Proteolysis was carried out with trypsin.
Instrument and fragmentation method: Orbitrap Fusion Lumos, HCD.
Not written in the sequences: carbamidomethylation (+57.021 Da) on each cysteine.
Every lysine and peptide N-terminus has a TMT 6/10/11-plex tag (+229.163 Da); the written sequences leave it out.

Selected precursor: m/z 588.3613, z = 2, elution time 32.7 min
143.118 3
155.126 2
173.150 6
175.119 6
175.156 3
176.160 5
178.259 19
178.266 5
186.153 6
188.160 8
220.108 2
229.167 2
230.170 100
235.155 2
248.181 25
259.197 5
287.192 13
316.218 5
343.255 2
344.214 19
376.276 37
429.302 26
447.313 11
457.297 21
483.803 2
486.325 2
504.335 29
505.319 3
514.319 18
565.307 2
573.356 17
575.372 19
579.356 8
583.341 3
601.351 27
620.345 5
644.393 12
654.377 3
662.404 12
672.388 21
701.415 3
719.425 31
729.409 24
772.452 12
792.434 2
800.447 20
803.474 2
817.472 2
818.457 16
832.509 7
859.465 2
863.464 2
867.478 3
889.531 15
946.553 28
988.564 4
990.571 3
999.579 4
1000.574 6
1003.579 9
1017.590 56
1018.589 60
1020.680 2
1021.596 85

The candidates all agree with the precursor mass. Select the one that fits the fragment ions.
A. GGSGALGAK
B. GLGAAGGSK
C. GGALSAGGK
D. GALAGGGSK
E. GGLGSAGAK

Option E, GGLGSAGAK. Matches among the b and y ions: 10 for A, 6 for B, 6 for C, 4 for D and 16 for E.

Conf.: 99%
Labelled peaks:
  376.276 y1 +K
  447.313 y2 +A
  504.335 y3 +G
  575.372 y4 +A
  662.404 y5 +S
  719.425 y6 +G
  832.509 y7 +L
  889.531 y8 +G
  287.192 b1 +G
  344.214 b2 +G
  457.297 b3 +L
  514.319 b4 +G
  601.351 b5 +S
  672.388 b6 +A
  729.409 b7 +G
  800.447 b8 +A
  486.325 y3-18
  644.393 y5-18
  701.415 y6-18
  583.341 b5-18
  654.377 b6-18
  259.197 a1
  316.218 a2
  429.302 a3
  573.356 a5
  772.452 a8
  579.356 precursor-18(2+)
  230.170 cleaved tag